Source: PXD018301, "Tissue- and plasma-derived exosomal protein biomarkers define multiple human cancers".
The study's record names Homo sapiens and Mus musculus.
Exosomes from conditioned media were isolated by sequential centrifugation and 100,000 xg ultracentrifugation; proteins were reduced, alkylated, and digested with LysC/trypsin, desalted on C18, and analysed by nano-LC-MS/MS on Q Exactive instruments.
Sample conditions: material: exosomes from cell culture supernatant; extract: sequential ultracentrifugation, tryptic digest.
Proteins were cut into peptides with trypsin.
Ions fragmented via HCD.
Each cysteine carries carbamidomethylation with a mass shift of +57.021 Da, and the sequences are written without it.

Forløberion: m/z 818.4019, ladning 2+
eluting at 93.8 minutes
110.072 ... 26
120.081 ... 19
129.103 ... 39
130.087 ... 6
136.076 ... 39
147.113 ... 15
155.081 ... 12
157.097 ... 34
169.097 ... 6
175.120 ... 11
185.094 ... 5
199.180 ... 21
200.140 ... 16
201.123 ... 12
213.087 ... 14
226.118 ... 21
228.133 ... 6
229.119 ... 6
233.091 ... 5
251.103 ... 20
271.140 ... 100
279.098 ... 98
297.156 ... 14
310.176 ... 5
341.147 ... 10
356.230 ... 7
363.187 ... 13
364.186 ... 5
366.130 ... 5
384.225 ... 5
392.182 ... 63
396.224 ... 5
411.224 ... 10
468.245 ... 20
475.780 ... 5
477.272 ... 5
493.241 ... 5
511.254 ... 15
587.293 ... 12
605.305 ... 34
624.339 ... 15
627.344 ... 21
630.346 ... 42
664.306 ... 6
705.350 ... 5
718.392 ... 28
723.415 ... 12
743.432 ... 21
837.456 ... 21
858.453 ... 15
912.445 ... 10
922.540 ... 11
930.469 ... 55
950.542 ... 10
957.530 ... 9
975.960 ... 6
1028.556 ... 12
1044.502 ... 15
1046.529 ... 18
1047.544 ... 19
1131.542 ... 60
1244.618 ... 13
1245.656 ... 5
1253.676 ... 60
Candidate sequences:
#1 YDLISNPDIHGTYK | 99%
Formula: C74H110N18O24; Monoisotopic mass: 1634.7940 Da; Mass error: -2.9 ppm; Share of listed intensity explained: 48%; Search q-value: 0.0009; Protein: Pigment epithelium-derived factor (SERPINF1, Q95121); Protein positions: 108-121; Species: Bos taurus; Measured neutral mass: 1634.789 Da; Order taken from the database: Y1-D2, P7-D8
Assigned peaks:
110.07  imm H
129.10  y1-H2O
130.09  y1-NH3
136.08  imm Y
147.11  y1
185.09  PD-CO internal
201.12  IS internal
213.09  PD internal
229.12  DL internal
251.10  a2
279.10  b2
310.18  y2
364.19  a3
392.18  b3
411.22  y3
468.25  y4
587.29  y5-H2O
605.31  y5
718.39  y6
930.47  y8
1044.50  y9
1131.54  y10
1244.62  y11